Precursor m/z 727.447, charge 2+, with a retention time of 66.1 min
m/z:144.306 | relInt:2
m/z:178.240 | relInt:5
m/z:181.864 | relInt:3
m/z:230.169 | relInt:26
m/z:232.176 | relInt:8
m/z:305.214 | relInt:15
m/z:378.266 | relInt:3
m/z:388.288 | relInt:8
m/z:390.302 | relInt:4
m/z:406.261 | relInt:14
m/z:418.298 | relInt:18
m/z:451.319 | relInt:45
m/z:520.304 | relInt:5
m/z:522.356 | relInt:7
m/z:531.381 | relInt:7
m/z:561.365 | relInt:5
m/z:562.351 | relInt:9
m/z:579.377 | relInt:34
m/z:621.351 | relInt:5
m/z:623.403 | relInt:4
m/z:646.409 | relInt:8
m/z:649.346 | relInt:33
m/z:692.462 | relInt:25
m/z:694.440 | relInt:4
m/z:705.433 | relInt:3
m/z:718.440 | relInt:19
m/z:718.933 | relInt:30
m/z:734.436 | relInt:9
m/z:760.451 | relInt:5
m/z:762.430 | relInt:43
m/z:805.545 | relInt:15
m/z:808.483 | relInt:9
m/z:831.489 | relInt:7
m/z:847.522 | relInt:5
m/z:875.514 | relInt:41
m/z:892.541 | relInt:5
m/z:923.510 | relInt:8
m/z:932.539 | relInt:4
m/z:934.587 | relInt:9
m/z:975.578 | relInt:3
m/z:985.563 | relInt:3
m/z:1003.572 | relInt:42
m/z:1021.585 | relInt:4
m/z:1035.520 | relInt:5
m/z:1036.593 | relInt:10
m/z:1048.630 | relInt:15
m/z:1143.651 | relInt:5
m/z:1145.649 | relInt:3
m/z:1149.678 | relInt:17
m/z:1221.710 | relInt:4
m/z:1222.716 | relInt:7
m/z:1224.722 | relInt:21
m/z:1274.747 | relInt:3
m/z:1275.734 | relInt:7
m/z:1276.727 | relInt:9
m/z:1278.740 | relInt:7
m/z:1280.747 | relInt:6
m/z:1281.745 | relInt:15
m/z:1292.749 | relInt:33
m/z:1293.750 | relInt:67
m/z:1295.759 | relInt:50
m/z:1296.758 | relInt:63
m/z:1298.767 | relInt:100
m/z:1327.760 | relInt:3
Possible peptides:
* [+304.2071]-TNELLQK[+304.2071], probability 0.99
Mods: a TMTpro tag on the N-terminus and a TMTpro tag on K7
Matched intensity: 42%
Cleavages seen: 6 of 6
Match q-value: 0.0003
Source protein: Uracil-DNA glycosylase (UNG, P13051)
Location: 296-302
Neutral mass: 1452.879 Da
Identified fragments: y1 (451.319); y2 (579.377); y3 (692.462); y4 (805.545); y5 (934.587); y6 (1048.630); b1 (406.261); b2 (520.304); b3 (649.346); b4 (762.430); b5 (875.514); b6 (1003.572); y2-H2O (561.365); y2-NH3 (562.351); b6-H2O (985.563); a1 (378.266); a3 (621.351); a4 (734.436); a5 (847.522); a6 (975.578); prec-H2O++ (718.440); prec-NH3++ (718.933); cleaved tag (305.214)

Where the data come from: This sample is of Homo sapiens origin. The sample: strain: GSC456; material: glioblastoma stem cells; health: glioblastoma; fraction: 04. Proteins were digested with trypsin. Precursors were fragmented using HCD; instrument: Orbitrap Fusion Lumos.